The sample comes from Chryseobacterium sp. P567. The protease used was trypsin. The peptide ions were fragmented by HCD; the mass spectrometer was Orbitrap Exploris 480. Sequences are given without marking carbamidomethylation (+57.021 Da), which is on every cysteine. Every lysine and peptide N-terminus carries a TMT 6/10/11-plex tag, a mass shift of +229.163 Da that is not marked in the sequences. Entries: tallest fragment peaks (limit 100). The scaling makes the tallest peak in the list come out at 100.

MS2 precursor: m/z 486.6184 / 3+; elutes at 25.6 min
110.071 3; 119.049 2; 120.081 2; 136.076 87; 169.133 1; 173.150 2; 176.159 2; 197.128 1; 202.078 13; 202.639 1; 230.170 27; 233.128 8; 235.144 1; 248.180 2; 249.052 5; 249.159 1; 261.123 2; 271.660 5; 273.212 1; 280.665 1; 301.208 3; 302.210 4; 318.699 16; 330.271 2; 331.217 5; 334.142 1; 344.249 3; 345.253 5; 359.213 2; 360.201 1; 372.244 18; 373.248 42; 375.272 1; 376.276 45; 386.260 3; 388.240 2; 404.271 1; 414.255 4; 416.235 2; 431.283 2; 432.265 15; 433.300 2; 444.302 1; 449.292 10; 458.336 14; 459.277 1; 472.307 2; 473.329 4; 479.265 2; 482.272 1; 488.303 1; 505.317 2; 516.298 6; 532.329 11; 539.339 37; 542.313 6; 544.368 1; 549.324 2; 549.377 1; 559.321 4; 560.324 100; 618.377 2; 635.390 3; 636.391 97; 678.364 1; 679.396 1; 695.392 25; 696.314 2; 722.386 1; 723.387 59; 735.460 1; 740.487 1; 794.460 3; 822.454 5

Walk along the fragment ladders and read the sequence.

Precursor m/z 486.6184 at 3+ works out to 1456.833 Da neutral mass.

The y ions, taken from the C-terminus, build up from water plus a proton (19.018):
y1 376.276: +357.258 = K(+229.16)
y2 539.339: +163.063 = Y
y3 636.391: +97.052 = P
y4 735.460: +99.069 = V
Step from the last y ion to MH+: 722.38 = residues not identified by this step

From a start of one proton (1.007), the b ions read from the N-terminal end:
b1 331.217: +330.210 = T with the terminal +229.16
b2 432.265: +101.048 = T
b3 560.324: +128.059 = Q
b4 723.387: +163.063 = Y
b5 822.454: +99.067 = V
From the end of the b ladder to the whole peptide (MH+, less water): 617.38 = residues not identified by this step

The spectrum matches TTQYVPYK, whose calculated mass is 1456.833 Da.

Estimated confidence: 99%
Interpreted peaks: b3 = 560.324 | y3 = 636.391 | Imm-Y = 136.076 | b4 = 723.387 | y1 = 376.276 | y2 = 539.339 | tag ion = 230.170 | a4 = 695.392 | y3^2 = 318.699 | b2 = 432.265 | a3 = 532.329 | int PY-CO = 233.128 | b3-H2O = 542.313 | b1 = 331.217 | b5 = 822.454 | b2-H2O = 414.255 | a5 = 794.460 | y3-H2O = 618.377 | int PY = 261.123 | int VP-CO = 169.133 | int VP = 197.128 | a2 = 404.271 | y4 = 735.460